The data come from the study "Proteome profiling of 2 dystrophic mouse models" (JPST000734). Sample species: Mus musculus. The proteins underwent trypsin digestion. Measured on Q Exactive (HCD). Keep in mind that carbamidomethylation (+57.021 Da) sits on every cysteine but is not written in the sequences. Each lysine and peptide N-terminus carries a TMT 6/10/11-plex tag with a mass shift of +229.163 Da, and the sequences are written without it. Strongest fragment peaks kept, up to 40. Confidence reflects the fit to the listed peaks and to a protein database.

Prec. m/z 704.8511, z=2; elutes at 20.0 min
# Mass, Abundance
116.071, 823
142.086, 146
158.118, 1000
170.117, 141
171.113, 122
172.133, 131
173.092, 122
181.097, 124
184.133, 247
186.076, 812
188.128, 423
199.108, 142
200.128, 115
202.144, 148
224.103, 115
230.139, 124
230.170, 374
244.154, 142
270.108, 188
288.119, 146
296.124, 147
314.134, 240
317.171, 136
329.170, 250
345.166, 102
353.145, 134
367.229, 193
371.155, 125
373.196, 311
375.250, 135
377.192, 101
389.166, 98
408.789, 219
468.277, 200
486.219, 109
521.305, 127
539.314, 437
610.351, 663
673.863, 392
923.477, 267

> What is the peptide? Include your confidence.
HTAAPTDPTDGP (confidence 0.99)

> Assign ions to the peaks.
116.071 = y1 +P | 173.092 = y2 +G | 288.119 = y3 +D | 389.166 = y4 +T | 486.219 = y5 +P | 367.229 = b1 +H | 468.277 = b2 +T | 539.314 = b3 +A | 610.351 = b4 +A | 923.477 = b7 +PTD | 270.108 = y3-H2O | 371.155 = y4-H2O | 521.305 = b3-H2O | 296.124 = internal-PTD-H2O | 314.134 = internal-PTD | 230.170 = cleaved tag

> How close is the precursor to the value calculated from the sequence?
Since the calculated m/z is 704.8489, the error works out to +3.1 ppm.

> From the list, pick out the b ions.
b1, b2, b3, b4 and b7.